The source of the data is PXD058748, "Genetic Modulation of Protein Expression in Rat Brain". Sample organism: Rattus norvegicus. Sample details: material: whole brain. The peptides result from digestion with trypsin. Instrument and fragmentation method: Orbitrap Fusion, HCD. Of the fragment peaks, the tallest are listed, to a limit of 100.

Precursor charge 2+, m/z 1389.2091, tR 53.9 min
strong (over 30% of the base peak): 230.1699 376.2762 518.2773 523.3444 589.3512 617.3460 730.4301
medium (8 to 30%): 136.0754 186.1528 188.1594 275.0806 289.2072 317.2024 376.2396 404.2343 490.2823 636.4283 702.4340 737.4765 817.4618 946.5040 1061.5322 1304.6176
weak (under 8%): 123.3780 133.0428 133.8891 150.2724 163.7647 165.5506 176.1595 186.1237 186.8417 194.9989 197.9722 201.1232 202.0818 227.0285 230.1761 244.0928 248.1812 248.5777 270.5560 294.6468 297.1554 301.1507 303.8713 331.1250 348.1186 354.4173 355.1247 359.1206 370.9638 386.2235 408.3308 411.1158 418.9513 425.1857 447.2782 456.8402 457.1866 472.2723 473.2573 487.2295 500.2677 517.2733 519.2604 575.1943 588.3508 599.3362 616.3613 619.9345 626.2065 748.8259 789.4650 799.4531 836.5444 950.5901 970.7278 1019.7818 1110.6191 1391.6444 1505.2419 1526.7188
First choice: (+229.16)-SSNVLSEDQDSYLC(+57.02)NVTLFK(+229.16)
Conf.: 0.99
Lower-ranked matches: none found
Mods: a TMT 6/10/11-plex tag on the N-terminus, carbamidomethylation on C14 and a TMT 6/10/11-plex tag on K20
Chemical formula: C115[13C]8H195N27[15N]2O41S
Calculated mass: 2776.3995 Da
Precursor mass error: +1.5 ppm
Matched intensity: 81%
Bond coverage: 17 of 19
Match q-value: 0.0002
Observed mass: 2776.404 Da
Peaks accounted for: {"C(cam) immonium": 133.0428, "Y immonium": 136.0754, "internal LS": 201.1232, "internal SN": 202.0818, "whole tag": 230.1699, "internal DQ": 244.0928, "internal C(+57.02)N": 275.0806, "a1": 289.2072, "internal SNV": 301.1507, "b1": 317.2024, "internal QDS": 331.1250, "internal DQD": 359.1206, "a2": 376.2396, "y1": 376.2762, "b2-H2O": 386.2235, "b2": 404.2343, "a3": 490.2823, "b3-H2O": 500.2677, "b3": 518.2773, "y2": 523.3444, "a4": 589.3512, "b4-H2O": 599.3362, "b4": 617.3460, "y3": 636.4283, "a5": 702.4340, "b5": 730.4301, "y4": 737.4765, "a6": 789.4650, "b6-H2O": 799.4531, "b6": 817.4618, "y5": 836.5444, "b7": 946.5040, "y6": 950.5901, "b8": 1061.5322, "y7": 1110.6191, "b10": 1304.6176, "b11": 1391.6444}